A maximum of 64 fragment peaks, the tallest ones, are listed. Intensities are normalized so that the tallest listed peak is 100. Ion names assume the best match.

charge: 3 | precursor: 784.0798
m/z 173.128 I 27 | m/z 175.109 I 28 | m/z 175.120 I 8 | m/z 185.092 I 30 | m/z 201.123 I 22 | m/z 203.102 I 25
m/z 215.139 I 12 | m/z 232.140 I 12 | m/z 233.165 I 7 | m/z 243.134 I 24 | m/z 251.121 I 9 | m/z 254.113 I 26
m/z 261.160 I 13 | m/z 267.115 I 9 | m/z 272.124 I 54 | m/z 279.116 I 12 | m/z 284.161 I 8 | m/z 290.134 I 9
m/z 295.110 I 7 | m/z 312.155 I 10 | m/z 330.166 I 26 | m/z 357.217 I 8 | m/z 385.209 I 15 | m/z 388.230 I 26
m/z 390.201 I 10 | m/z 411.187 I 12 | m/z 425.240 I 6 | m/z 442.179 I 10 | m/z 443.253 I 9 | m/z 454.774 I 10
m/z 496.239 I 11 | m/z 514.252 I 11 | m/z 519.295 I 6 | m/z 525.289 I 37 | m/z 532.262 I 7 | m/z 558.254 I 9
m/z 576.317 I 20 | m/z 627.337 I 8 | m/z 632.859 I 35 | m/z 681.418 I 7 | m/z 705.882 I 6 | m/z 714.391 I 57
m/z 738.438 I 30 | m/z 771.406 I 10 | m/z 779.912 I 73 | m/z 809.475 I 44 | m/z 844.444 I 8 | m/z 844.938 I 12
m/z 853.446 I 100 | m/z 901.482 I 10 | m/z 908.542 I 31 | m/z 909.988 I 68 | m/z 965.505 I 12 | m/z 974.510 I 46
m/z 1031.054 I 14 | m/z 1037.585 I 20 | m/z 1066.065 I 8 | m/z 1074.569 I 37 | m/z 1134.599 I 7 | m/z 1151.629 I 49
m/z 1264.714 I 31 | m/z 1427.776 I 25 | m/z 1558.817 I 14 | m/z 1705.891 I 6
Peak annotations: 173.13 is SL-CO internal; 175.11 is a2; 175.12 is y1; 185.09 is b2-H2O; 201.12 is SL internal; 203.10 is b2; 215.14 is LE-CO internal; 232.14 is y2; 233.17 is LF-CO internal; 243.13 is LE internal; 251.12 is FM-CO internal; 261.16 is LF internal; 267.12 is MY-CO internal; 272.12 is b3-H2O; 279.12 is FM internal; 290.13 is b3; 295.11 is MY internal; 312.16 is SLE-H2O internal; 330.17 is SLE internal; 385.21 is b4-H2O; 388.23 is y4; 390.20 is ELF internal; 442.18 is FMY internal; 443.25 is SLEL internal; 454.77 is y9^2+; 514.25 is b5-H2O; 519.30 is y10^2+; 525.29 is y5; 532.26 is b5; 576.32 is y11^2+; 627.34 is b6-H2O; 632.86 is y12^2+; 681.42 is y6; 705.88 is y13-NH3^2+; 714.39 is y13^2+; 738.44 is y7; 771.41 is y14-NH3^2+; 779.91 is y14^2+; 809.48 is y8; 844.44 is y15-H2O^2+; 844.94 is y15-NH3^2+; 853.45 is y15^2+; 901.48 is y16-NH3^2+; 908.54 is y9; 909.99 is y16^2+; 965.51 is y17-H2O^2+; 974.51 is y17^2+; 1031.05 is y18^2+; 1037.59 is y10; 1074.57 is y19^2+; 1134.60 is y11-NH3; 1151.63 is y11; 1264.71 is y12; 1427.78 is y13; 1558.82 is y14; 1705.89 is y15
Top candidate: TTSLELFMYLNEVAGK(me2)HGVGR
ID confidence: 90%
PTMs: dimethylation on K16; Chemical formula: C105H168N28O31S; Monoisotopic mass: 2349.2151 Da; Precursor error: +1.0 ppm; Intensity explained: 94%; Bonds covered: 18 of 20; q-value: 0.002; Protein: Argininosuccinate synthase (Ass1, P16460); Location: 245-265; Species: Mus musculus; Order not shown by the fragments: G18-V19

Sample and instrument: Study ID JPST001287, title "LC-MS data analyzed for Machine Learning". Sample: Mus musculus. Recorded for this sample: strain: C57BL/6; material: liver; health: healthy adult male; extract: tryptic and Lys-C peptides; mix: light and heavy dimethyl-labelled liver digest 1:1. Digestion was done with trypsin. Acquisition was done on Q Exactive.